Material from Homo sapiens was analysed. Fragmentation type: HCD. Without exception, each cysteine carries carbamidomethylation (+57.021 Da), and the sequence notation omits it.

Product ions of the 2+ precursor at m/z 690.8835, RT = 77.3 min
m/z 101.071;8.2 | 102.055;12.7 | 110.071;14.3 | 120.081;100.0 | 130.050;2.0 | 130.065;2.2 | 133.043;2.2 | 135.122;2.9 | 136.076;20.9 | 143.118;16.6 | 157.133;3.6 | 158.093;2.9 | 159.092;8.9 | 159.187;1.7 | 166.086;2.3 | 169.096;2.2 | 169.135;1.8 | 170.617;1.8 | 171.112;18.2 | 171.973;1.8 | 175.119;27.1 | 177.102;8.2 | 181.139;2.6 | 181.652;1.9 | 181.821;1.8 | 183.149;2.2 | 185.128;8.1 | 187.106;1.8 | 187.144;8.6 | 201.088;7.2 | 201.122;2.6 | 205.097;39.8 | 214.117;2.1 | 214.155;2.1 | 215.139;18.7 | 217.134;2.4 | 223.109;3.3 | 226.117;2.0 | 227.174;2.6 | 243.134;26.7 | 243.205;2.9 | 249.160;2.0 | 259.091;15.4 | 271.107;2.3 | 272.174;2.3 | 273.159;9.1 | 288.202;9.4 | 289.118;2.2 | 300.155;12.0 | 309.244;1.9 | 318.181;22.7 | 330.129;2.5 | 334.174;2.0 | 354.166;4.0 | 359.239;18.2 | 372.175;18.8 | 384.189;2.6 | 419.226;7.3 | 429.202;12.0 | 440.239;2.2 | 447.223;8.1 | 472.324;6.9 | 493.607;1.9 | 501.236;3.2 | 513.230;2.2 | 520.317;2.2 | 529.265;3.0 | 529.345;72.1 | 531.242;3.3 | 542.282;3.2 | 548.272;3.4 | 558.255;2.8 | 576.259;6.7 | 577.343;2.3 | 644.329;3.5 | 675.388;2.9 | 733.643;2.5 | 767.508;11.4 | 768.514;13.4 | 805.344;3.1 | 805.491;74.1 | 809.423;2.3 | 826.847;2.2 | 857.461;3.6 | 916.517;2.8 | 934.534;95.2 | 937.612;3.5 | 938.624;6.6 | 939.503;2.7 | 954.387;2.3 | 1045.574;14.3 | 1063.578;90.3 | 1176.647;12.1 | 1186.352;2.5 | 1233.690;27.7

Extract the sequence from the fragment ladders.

Precursor: m/z 690.8835; charge: 2+; neutral mass: 1379.752 Da.

y ions in order from the C-terminus, measured from water plus a proton (19.018):
y1 175.119: +156.101 = R
y2 288.202: +113.083 = L/I
y3 359.239: +71.037 = A
y4 472.324: +113.085 = L/I
y5 529.345: +57.021 = G
y7 805.491: +276.146 = a gap that may be L/I + Y (this step gives no order)
y8 934.534: +129.043 = E
y9 1063.578: +129.044 = E
y11 1233.690: +170.112 = a gap that may be A + V, or G + L/I (this step gives no order)
From the last y ion to the whole peptide (MH+): 147.07 = F

b ladder from the N-terminus, baseline proton = 1.007:
b2 205.097: +204.090 = a gap that may be F + G (this step gives no order)
b3 318.181: +113.084 = L/I
b4 447.223: +129.042 = E
b5 576.259: +129.036 = E

Between the cleavages of b 205.097 and y 1233.690, by the precursor mass: 57.02 = G

Putting the steps together: FGLEE{276.146}GLALR. This is not a full sequence. I and L are not distinguished.

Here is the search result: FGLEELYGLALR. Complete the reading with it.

Gap 276.146 -> LY (276.147)
Peptide mass: 1379.745 Da (calculated).

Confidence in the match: 0.99
Explained peaks: 102.055 E immonium; 120.081 F immonium; 136.076 Y immonium; 143.118 int. GL-CO; 157.133 int. LA-CO; 158.093 y1-NH3+; 171.112 int. GL; 175.119 y1+; 177.102 a2+; 185.128 int. LA; 205.097 b2+; 215.139 int. LE-CO; 243.134 int. LE; 259.091 int. EE; 288.202 y2+; 300.155 int. GLE; 318.181 b3+; 334.174 int. LYG; 354.166 int. LEE-H2O; 359.239 y3+; 372.175 int. LEE; 419.226 a4+; 447.223 b4+; 472.324 y4+; 529.345 y5+; 548.272 a5+; 558.255 b5-H2O+; 576.259 b5+; 805.491 y7+; 916.517 y8-H2O+; 934.534 y8+; 1045.574 y9-H2O+; 1063.578 y9+; 1233.690 y11+